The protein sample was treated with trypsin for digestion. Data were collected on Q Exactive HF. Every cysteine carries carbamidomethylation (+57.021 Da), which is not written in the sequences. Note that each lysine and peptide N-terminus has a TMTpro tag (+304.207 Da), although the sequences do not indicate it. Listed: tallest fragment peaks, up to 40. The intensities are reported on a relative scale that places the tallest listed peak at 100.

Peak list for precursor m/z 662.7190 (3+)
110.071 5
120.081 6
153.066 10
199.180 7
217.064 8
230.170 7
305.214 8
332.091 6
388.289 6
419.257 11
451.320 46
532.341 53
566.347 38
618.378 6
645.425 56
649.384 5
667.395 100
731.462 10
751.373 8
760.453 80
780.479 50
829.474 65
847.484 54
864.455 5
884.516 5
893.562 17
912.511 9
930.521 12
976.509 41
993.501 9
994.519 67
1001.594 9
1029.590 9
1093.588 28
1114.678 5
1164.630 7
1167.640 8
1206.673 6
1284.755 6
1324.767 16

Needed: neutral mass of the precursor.
1985.135 Da, from (m/z − 1.00728) × 3.

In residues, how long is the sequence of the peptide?
12 amino acid residues.

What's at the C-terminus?
Lysine (K).

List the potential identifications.
1. NLLDSM(+15.99)VLITDK [very strong]

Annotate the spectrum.
451.320 -> y1, 566.347 -> y2, 667.395 -> y3, 780.479 -> y4, 893.562 -> y5, 419.257 -> b1, 532.341 -> b2, 645.425 -> b3, 760.453 -> b4, 847.484 -> b5, 994.519 -> b6, 1093.588 -> b7, 1206.673 -> b8, 649.384 -> y3-H2O, 829.474 -> b5-H2O, 930.521 -> b6-CH4SO, 976.509 -> b6-H2O, 1029.590 -> b7-CH4SO, 305.214 -> tag ion

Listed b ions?
b1, b2, b3, b4, b5, b6, b7 and b8.